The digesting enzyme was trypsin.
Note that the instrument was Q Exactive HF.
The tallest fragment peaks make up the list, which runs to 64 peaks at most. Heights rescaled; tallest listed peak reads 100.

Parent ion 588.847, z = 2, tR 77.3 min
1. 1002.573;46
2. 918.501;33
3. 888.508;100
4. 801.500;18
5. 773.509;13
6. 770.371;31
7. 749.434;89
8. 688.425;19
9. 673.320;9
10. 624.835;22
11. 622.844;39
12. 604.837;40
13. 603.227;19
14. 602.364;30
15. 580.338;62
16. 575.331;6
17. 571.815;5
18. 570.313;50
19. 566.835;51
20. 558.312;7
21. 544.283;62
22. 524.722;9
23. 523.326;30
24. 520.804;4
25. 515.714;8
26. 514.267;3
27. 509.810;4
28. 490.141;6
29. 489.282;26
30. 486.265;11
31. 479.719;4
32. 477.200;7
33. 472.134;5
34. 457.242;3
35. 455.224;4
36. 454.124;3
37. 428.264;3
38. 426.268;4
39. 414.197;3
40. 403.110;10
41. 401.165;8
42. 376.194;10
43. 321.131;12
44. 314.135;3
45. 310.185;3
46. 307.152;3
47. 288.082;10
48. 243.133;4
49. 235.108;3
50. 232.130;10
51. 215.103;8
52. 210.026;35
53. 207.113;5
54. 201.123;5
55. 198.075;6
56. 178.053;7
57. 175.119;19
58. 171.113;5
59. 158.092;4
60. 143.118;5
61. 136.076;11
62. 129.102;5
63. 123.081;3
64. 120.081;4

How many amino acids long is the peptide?
It has 10 residues.

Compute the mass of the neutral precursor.
In daltons, 1175.679, from (m/z − 1.00728) × 2.

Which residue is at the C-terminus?
Arginine, symbol R.

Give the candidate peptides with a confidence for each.
TGIRFLLSNR
Est. probability: 0.99

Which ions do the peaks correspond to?
175.119 (y1), 376.194 (y3), 489.282 (y4), 602.364 (y5), 749.434 (y6), 509.810 (y8++), 428.264 (b4), 575.331 (b5), 688.425 (b6), 801.500 (b7), 1002.573 (b9), 158.092 (y1-NH3), 888.508 (y7-NH3), 558.312 (b5-NH3), 773.509 (a7), 580.338 (precursor-NH3++), 143.118 (int. GI-CO), 171.113 (int. GI), 201.123 (int. LS), 120.081 (imm. F)